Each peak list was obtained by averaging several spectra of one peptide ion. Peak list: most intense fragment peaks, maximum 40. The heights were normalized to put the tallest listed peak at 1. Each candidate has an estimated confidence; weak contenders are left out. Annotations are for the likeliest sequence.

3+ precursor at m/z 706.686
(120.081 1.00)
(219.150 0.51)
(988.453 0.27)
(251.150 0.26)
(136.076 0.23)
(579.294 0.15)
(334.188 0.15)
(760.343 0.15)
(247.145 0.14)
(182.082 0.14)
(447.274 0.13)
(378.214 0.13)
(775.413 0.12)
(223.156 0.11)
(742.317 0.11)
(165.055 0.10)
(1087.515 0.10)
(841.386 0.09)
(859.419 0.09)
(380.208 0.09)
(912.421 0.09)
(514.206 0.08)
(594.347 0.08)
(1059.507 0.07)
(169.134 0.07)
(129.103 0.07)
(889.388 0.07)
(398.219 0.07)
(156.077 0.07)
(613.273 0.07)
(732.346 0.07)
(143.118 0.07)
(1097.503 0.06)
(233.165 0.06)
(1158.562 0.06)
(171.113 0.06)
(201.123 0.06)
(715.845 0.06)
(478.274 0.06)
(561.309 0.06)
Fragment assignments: 182.082 -> y1; 579.294 -> y4; 775.413 -> y6; 247.145 -> b2; 760.343 -> b6; 859.419 -> b7; 988.453 -> b8; 1087.515 -> b9; 1158.562 -> b10; 219.150 -> a2; 732.346 -> a6; 143.118 -> internal VA-CO; 171.113 -> internal VA; 223.156 -> internal HL-CO; 251.150 -> internal HL; 334.188 -> internal PVH; 398.219 -> internal HLF; 447.274 -> internal PVHL; 514.206 -> internal NFDH; 594.347 -> internal PVHLF; 120.081 -> immonium F; 136.076 -> immonium Y
Sequence: VFNFDHVEVAANPVHLFY
Confidence: 0.99
Formula: C102H140N24O26; Explained intensity: 74%; Bond coverage: 9 of 17; Source protein: Serine/threonine kinase YeaG (yeaG, P0ACY3); Species: Escherichia coli; Order not fixed by the main ion series: V1-F2, N3-H6, A11-N12, P13-V14, H15-F17

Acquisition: The sample was prepared from Escherichia coli. Fragmentation: HCD.